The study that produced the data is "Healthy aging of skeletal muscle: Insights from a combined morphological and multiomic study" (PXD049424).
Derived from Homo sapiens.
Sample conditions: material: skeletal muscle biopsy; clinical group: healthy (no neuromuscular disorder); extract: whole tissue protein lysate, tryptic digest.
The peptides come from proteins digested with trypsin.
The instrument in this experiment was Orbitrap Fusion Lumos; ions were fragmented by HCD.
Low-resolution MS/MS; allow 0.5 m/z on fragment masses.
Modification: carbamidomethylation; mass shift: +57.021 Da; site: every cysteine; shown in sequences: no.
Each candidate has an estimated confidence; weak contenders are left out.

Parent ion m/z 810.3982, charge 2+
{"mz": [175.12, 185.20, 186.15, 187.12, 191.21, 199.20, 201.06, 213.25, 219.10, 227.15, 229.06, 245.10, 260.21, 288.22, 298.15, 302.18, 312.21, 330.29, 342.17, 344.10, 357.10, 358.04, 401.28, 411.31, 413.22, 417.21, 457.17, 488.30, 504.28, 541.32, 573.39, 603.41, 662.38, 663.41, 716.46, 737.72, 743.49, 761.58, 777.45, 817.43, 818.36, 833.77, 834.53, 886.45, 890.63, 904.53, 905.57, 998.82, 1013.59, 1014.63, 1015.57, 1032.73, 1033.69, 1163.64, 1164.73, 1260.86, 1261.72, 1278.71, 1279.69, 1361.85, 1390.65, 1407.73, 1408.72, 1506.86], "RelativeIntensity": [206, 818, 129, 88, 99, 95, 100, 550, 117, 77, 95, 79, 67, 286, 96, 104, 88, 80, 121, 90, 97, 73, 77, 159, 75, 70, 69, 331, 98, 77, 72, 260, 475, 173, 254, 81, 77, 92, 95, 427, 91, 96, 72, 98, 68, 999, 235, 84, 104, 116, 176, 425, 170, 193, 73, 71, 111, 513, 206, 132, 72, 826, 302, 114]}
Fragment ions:
y(1) +R	175.12
y(2) +I	288.22
y(3) +E	417.21
y(4) +A	488.30
y(5) +D	603.41
y(7) +TL	817.43
y(8) +S	904.53
y(9) +Q	1032.73
y(10) +M	1163.64
y(11) +S[+27.9949]	1278.71
y(12) +E	1407.73
y(13) +V	1506.86
b(2) +IV	213.25
b(3) +E	342.17
b(4) +S[+27.9949]	457.17
y(9)-18	1014.63
y(9)-17	1015.57
y(10)-18(2+)	573.39
y(11)-17	1261.72
y(12)-17	1390.65
b(8)-18	886.45
a(2)	185.20
y(6) or b(6)	716.46
y(7) iso1	818.36
y(8) iso1	905.57
y(9) iso1	1033.69
y(10) iso1	1164.73
y(11) iso1	1279.69
y(12) iso1	1408.72
Best match: IVES[+27.9949]MQSTLDAEIR
Confidence: 90%
Modified residues: formylation on S4
Elemental formula: C67H114N18O26S
Monoisotopic mass: 1618.7872 Da
Mass error: -3.3 ppm
Share of listed intensity explained: 69%
Bonds covered: 12 of 13
Neutral mass: 1618.782 Da